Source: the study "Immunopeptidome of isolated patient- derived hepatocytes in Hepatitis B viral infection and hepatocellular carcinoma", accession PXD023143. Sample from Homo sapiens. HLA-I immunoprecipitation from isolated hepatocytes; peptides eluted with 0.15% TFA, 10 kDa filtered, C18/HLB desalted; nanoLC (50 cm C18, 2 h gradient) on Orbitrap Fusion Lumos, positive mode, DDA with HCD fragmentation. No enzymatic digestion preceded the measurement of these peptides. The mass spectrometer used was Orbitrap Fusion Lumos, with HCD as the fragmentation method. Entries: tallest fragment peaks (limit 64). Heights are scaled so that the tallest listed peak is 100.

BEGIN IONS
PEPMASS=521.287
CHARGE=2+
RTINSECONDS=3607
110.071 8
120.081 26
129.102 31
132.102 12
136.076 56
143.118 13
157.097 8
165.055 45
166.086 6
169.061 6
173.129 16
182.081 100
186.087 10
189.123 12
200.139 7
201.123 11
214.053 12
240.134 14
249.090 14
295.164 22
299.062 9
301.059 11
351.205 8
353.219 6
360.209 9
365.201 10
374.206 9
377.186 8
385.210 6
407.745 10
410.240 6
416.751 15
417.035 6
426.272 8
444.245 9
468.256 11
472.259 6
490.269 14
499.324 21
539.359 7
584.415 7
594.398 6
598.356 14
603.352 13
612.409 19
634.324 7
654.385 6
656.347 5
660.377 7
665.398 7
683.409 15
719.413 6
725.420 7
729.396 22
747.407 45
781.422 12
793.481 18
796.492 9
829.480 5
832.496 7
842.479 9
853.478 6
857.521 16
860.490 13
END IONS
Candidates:
#1 TM(ox)KILGSLY 0.99
Calculated mass: 1040.5576 Da
Share of listed intensity explained: 50%
Cleavages seen: 7 of 8
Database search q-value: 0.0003
From protein: RNA polymerase-associated protein CTR9 homolog (CTR9, Q6PD62)
Protein positions: 377-385
Species: Homo sapiens
Neutral mass: 1040.559 Da
Order taken from the database: T1-M2
Fragment matches:
  136.076 Imm-Y
  173.129 int SL-CO
  182.081 y1
  201.123 int SL
  249.090 b2
  295.164 y2
  365.201 b7-H2O^2
  374.206 b7^2
  377.186 b3
  426.272 b4-CH4SO
  472.259 b4-H2O
  490.269 b4
  539.359 b5-CH4SO
  603.352 b5
  660.377 b6
  683.409 b7-CH4SO
  719.413 a7
  729.396 b7-H2O
  747.407 b7
  793.481 y7
  796.492 b8-CH4SO
  832.496 a8
  842.479 b8-H2O
  860.490 b8